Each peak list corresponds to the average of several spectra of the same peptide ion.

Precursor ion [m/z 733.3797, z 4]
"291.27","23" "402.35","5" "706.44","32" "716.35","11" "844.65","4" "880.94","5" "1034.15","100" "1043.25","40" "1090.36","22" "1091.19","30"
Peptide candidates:
1) (itraq4)-AFDEK(itraq4)LFTFHADIC(cam)TLPDTEK(itraq4) - tentative, 60%
What each peak is:
b(15)-H2O++	1034.15
b(15)++	1043.25
y(1)	291.27
b(16)-H2O++ or y(8)-NH3	1090.36
y(5)-NH3	716.35
b(20)+++	880.94
y(2)-H2O	402.35

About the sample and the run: Sample origin: Arabidopsis thaliana. Fragmentation was carried out by CID. Low-resolution MS/MS; allow 0.5 m/z on fragment masses.